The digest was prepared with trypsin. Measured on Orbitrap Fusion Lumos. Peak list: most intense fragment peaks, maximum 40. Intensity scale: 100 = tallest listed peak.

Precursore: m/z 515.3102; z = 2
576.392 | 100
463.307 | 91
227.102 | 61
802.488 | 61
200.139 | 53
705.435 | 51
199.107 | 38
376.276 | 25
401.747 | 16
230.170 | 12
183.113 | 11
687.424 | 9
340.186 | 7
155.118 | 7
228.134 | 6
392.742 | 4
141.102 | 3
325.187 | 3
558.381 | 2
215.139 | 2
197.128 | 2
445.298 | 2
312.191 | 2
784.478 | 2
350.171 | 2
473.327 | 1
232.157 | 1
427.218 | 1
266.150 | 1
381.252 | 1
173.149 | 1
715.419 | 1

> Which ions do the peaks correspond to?
376.276 -> y1+ +K(+229.16), 463.307 -> y2+ +S, 576.392 -> y3+ +I, 705.435 -> y4+ +E, 802.488 -> y5+ +P, 401.747 -> y5++, 228.134 -> b2+ +NL, 325.187 -> b3+ +P, 445.298 -> y2-H2O+, 558.381 -> y3-H2O+, 687.424 -> y4-H2O+, 784.478 -> y5-H2O+, 392.742 -> y5-H2O++, 200.139 -> a2+, 199.107 -> int PE-CO, 227.102 -> int PE, 340.186 -> int LPE, 427.218 -> int PEIS, 230.170 -> tag ion

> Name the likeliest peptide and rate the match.
NLPEISK(+229.16) (prob. 0.99)

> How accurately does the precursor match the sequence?
theoretical_mz=515.3107; error=-1.0 ppm.

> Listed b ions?
b2 and b3.

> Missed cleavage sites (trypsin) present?
The peptide contains none.